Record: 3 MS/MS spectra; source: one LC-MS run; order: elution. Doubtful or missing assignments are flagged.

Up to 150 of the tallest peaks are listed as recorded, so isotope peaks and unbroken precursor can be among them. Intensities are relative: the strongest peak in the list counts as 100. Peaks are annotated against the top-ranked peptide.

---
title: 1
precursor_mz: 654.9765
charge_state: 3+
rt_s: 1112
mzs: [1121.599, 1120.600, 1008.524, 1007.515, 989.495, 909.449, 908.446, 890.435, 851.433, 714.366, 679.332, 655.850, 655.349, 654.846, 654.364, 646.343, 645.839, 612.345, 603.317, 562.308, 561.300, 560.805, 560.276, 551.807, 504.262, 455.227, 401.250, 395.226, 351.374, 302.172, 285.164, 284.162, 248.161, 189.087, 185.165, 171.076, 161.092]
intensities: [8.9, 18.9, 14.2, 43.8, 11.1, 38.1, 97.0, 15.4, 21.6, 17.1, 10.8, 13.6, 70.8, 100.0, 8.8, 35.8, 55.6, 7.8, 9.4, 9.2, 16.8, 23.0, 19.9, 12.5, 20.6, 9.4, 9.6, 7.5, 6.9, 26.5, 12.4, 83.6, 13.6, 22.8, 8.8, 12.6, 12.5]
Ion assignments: no assignments
Sequences that fit: none found
Observed mass: 1961.908 Da

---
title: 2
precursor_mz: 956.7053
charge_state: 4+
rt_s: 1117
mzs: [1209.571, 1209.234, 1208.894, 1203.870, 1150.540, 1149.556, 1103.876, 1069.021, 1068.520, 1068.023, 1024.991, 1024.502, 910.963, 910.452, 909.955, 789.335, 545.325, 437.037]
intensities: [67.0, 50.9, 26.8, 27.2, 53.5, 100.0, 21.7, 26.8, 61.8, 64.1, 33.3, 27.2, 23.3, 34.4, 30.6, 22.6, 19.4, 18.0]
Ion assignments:
ion	m/z
y11	1149.56
y17^2+	909.96
y19^2+	1024.50
y20^2+	1068.02
y33^3+	1208.89
y17^2+ isotope	910.45
y20^2+ isotope	1068.52
y20^2+ 2nd isotope	1069.02
y33^3+ isotope	1209.23
y33^3+ 2nd isotope	1209.57
Sequences that fit:
  AQSETDTQSKNEQEISTQGQEVQKPAQGGESTFQK - 60%
Observed mass: 3822.792 Da

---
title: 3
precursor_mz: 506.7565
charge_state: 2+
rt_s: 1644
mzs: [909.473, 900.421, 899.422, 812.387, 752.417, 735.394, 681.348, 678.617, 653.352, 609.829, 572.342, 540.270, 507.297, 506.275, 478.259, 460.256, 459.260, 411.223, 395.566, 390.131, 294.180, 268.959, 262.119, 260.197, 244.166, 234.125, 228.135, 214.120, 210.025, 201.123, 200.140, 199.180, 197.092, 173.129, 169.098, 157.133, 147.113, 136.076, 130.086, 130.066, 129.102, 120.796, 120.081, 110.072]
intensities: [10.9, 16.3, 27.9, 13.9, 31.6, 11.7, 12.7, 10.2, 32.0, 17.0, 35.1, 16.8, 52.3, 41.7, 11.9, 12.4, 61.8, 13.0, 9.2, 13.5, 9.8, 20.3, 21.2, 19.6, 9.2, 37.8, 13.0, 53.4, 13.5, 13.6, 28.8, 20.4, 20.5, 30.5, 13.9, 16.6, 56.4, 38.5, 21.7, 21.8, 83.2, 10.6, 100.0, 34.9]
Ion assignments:
ion	m/z
y1	147.11
y2	260.20
y5	681.35
y6	812.39
y7	899.42
b2	201.12
y1-H2O	129.10
y1-NH3	130.09
a2	173.13
internal MEE	390.13
imm(Y)	136.08
y7 isotope	900.42
Sequences that fit:
  LSMEEYIK - 90%
PTMs: none
Precursor error: +3.7 ppm
Bond coverage: 5 of 7
Observed mass: 1011.498 Da
Residues the ladder does not order: E4-Y6

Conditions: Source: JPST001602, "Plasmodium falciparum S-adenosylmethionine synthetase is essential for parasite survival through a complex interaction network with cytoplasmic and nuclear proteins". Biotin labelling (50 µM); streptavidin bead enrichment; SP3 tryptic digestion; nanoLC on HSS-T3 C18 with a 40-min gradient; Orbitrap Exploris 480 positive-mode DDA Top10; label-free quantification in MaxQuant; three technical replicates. The sample: organism: Plasmodium falciparum; strain: NF54; extract: streptavidin pull-down of biotinylated proteins; method: nanoLC-MS/MS Orbitrap Exploris 480 DDA positive mode. Protease used: trypsin. The fragmentation method was HCD.